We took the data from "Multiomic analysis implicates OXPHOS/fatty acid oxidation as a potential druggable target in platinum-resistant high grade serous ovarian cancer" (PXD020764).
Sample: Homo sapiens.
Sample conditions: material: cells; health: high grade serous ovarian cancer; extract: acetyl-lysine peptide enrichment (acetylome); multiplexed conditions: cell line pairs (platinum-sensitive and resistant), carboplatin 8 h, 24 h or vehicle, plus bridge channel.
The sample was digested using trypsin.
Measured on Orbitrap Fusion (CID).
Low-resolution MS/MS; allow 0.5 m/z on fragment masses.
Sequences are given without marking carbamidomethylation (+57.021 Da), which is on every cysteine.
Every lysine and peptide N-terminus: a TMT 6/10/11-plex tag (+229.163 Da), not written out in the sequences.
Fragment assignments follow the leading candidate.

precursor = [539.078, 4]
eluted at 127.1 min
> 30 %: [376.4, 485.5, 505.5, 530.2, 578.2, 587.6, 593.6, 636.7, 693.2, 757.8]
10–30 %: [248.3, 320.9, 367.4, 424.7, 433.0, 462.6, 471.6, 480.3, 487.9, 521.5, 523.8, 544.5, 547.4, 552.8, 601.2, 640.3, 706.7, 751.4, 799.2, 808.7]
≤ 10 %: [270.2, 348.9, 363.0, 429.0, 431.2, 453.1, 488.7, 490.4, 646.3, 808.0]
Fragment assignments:
m/z 636.7: b9^2+
m/z 376.4: y1
m/z 505.5: b11^3+
m/z 757.8: b11^2+
m/z 593.6: b13^3+
m/z 693.2: b10^2+
m/z 601.2: b8^2+
m/z 799.2: b12-H2O^2+
m/z 480.3: b2
m/z 751.4: y4-H2O
m/z 640.3: y3
m/z 544.5: b7^2+
m/z 320.9: y3^2+
m/z 487.9: b6^2+
m/z 808.0: b12^2+
m/z 431.2: b5^2+
m/z 363.0: b4^2+
m/z 270.2: y2^2+
Candidates, best first:
  IHPFHILIALETYK | 99%
Modifications: only the fixed ones | Elemental formula: C99[13C]8H167N21[15N]2O23 | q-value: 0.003 | Stretches of unproven order: I1-H2, P3-F4